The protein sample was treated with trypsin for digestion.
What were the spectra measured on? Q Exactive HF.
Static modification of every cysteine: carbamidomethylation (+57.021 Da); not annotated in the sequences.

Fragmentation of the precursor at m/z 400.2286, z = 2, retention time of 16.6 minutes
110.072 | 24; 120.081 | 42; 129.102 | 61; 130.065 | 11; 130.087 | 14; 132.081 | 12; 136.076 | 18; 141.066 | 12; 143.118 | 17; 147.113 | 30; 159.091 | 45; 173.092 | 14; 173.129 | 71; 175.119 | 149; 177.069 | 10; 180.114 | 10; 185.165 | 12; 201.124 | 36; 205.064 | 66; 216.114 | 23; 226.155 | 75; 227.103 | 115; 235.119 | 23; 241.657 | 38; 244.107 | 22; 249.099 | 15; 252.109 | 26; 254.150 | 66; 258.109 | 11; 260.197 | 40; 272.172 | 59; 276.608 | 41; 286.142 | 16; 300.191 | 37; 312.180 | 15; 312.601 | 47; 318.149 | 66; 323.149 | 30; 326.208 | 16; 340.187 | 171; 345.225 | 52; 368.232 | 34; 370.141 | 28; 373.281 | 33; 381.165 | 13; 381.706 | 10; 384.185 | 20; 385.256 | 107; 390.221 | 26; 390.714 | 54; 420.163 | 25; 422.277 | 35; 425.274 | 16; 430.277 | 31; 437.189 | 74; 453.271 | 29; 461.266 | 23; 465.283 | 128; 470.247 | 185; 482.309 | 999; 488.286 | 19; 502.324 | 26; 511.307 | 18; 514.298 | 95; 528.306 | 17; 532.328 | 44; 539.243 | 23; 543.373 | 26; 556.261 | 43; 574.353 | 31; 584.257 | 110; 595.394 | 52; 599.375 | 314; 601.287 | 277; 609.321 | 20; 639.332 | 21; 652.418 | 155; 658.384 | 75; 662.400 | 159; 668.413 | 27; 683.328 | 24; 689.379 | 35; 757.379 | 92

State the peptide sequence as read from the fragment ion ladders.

Precursor record: m/z 400.2286 | charge 2+ | neutral mass 798.443 Da.

The y ladder begins at 19.018 (water plus a proton) and is read from the C-terminus:
y1 175.119: +156.101 = R
y3 385.256: +210.137 = a gap that fits L/I + P (order open)
y4 482.309: +97.053 = P
y5 595.394: +113.085 = L/I
y6 652.418: +57.024 = G
Delta (MH+ - last y): 147.03 = M(+15.99)

b series, read from the N-terminus, starting from a proton (1.007):
b2 205.064: +204.057 = a gap that fits G + M(+15.99) (order open)
b3 318.149: +113.085 = L/I

Sequence with mass gaps: M[+15.9949]GLP[210.137 Da]R. I and L are not distinguished.

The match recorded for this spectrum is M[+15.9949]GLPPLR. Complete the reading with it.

210.137: PL, 210.137 by calculation
The peptide's calculated mass is 798.442 Da.

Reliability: almost certain, 99%
Fragment assignments: y1 (175.12), y3 (385.26), y4 (482.31), y4 2+ (241.66), y5 (595.39), y6 (652.42), b2 (205.06), b3 (318.15), y3-NH3 (368.23), y4-NH3 (465.28), b2-CH4SO (141.07), b3-CH4SO (254.15), a2 (177.07)